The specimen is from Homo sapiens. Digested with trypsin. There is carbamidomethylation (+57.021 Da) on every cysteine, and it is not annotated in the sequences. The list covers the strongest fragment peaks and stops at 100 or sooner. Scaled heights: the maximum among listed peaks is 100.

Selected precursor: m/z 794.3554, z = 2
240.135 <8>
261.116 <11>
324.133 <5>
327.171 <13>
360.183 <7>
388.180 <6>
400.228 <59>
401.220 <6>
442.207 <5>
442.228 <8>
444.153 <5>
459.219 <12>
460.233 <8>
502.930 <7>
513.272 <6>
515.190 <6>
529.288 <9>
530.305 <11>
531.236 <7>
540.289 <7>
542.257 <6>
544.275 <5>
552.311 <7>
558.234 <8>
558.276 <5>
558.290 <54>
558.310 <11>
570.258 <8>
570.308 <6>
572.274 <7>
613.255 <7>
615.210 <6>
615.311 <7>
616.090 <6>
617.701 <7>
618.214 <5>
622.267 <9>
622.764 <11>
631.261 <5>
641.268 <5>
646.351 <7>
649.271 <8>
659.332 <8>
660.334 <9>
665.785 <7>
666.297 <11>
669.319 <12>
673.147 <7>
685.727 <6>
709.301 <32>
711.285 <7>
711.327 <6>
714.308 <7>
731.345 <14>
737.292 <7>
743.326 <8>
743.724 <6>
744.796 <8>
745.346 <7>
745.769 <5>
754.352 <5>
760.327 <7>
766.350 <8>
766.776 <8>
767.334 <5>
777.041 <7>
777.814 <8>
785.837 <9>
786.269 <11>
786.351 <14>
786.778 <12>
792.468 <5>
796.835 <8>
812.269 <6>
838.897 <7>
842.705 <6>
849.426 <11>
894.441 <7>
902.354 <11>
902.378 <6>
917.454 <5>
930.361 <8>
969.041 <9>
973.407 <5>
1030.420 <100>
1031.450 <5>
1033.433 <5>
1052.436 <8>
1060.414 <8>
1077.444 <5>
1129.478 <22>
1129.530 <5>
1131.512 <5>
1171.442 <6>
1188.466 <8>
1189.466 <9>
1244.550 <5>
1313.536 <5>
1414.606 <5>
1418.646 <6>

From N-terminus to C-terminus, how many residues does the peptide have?
Length: 15 residues.

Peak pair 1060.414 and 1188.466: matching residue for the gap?
Observed 128.052, residue mass 128.059, matched to glutamine (Q).

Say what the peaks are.
400.228 (y4) | 659.332 (y6 +MQ) | 902.354 (y7 +Y[Phospho]) | 973.407 (y8 +A) | 1030.420 (y9 +G) | 1129.478 (y10 +V) | 622.267 (y11 2+ +N) | 665.785 (y12 2+ +S) | 709.301 (y13 2+ +S) | 459.219 (b5) | 558.290 (b6 +V) | 615.311 (b7 +G) | 1060.414 (b10 +AY[Phospho]M) | 1188.466 (b11 +Q) | 1313.536 (y12-NH3) | 240.135 (b3-H2O) | 327.171 (b4-H2O) | 669.319 (b8-NH3) | 1171.442 (b11-NH3) | 785.837 (precursor-NH3 2+) | 388.180 (internal VSSN) | 622.764 (y11 2+ isotope) | 1189.466 (b11 isotope)

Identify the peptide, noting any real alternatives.
AVSSNVGAY[Phospho]MQPGAR
Conf.: 99%

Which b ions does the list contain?
b5, b6, b7, b10 and b11.